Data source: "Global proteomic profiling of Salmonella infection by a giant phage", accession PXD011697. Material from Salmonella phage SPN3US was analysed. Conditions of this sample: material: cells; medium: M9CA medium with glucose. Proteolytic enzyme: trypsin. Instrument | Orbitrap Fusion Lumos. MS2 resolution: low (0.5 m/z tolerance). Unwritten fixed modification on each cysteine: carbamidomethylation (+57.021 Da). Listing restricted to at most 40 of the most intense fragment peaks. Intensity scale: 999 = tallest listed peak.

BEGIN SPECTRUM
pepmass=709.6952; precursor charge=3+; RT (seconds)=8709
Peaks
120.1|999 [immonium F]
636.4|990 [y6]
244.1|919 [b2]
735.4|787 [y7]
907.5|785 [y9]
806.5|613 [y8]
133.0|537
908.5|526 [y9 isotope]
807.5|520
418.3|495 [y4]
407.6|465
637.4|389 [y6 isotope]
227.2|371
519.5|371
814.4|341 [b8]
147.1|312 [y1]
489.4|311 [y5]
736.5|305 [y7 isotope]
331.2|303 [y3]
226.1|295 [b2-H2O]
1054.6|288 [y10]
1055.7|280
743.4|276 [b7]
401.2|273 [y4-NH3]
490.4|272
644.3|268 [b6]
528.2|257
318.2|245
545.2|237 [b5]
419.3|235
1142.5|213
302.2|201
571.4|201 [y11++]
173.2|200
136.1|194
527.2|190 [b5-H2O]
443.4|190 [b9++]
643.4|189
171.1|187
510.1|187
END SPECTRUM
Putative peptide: DQN[Deamidated]GEVVAATSFTAVFASALK
Posterior probability: 95%
Chemical formula: C94H147N23O33
Monoisotopic mass: 2126.0532 Da
Bond coverage: 16 of 20
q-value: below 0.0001
Organism: Salmonella phage
Neutral mass: 2126.064 Da
Stretches of unproven order: D1-Q2, N3-E5, A19-L20